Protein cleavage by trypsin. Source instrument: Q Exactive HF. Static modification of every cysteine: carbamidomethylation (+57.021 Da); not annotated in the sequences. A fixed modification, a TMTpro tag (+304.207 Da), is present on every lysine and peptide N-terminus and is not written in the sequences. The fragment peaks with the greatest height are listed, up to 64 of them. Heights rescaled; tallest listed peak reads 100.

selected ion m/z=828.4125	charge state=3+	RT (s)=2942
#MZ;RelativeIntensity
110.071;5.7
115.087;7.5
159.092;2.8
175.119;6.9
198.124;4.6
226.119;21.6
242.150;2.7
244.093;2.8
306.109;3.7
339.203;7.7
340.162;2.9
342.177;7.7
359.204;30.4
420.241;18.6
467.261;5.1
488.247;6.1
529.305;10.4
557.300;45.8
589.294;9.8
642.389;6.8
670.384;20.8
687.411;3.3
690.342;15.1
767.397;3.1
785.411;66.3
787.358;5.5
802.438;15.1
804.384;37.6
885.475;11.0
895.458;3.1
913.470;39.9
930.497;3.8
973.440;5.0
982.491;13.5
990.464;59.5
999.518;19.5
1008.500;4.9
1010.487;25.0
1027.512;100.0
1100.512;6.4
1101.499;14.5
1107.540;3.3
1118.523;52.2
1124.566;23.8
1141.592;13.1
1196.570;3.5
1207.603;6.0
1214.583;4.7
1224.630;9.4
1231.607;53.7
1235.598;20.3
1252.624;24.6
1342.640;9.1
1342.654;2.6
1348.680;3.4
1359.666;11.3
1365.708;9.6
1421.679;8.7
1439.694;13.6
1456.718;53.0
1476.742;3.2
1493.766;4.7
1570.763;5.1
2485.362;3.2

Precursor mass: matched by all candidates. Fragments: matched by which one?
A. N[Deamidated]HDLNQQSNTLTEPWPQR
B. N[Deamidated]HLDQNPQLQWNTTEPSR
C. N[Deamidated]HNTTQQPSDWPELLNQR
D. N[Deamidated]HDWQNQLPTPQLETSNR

Which one? B, N[Deamidated]HLDQNPQLQWNTTEPSR. b and y ions matched to peaks: 8 for A, 22 for B, 3 for C and 4 for D.

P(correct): 99%
Annotated peaks: 110.071 (imm H) | 159.092 (imm W) | 175.119 (y1) | 198.124 (internal PQ-28) | 226.119 (internal PQ) | 242.150 (internal QL) | 244.093 (internal DQ) | 339.203 (internal PQL) | 340.162 (internal QNP) | 342.177 (y3-17) | 359.204 (y3) | 420.241 (b1) | 467.261 (internal PQLQ) | 488.247 (y4) | 529.305 (a2) | 557.300 (b2) | 589.294 (y5) | 642.389 (a3) | 670.384 (b3) | 690.342 (y6) | 767.397 (b4-18) | 785.411 (b4) | 787.358 (y7-17) | 804.384 (y7) | 885.475 (a5) | 895.458 (b5-18) | 913.470 (b5) | 973.440 (y8-17) | 990.464 (y8) | 999.518 (a6) | 1010.487 (b6-17) | 1027.512 (b6) | 1100.512 (y9-18) | 1101.499 (y9-17) | 1107.540 (b7-17) | 1118.523 (y9) | 1124.566 (b7) | 1214.583 (y10-17) | 1224.630 (a8) | 1231.607 (y10) | 1235.598 (b8-17) | 1252.624 (b8) | 1342.640 (y11-17) | 1348.680 (b9-17) | 1359.666 (y11) | 1365.708 (b9) | 1439.694 (y12-17) | 1456.718 (y12) | 1476.742 (b10-17) | 1493.766 (b10) | 1570.763 (y13)